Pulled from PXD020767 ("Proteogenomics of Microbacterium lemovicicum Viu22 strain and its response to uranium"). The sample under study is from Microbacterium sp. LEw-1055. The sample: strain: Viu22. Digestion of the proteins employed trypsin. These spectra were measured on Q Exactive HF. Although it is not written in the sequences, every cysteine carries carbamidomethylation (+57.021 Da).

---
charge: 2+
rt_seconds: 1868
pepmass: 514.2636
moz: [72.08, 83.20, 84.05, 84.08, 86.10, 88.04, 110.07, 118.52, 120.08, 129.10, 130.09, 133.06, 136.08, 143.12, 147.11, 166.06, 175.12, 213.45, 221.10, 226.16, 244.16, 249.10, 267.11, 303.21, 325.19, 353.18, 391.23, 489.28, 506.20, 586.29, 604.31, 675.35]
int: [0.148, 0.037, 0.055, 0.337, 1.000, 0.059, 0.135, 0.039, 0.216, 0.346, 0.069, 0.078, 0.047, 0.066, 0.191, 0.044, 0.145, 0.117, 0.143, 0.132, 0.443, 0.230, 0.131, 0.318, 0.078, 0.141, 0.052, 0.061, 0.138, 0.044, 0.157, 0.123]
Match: (pyro)-QAGLADADKR
Posterior probability: 99%
Molecular formula: C42H70N14O16
Mass error: +3.1 ppm
Explained intensity: 47%
Backbone bonds with an ion: 5 of 9
Ion assignments: 175.12 = y1, 303.21 = y2, 489.28 = y4, 604.31 = y5, 675.35 = y6, 353.18 = b4, 586.29 = y5-H2O, 84.05 = a1, 325.19 = a4, 84.08 = immonium K-NH3, 86.10 = immonium L/I, 88.04 = immonium D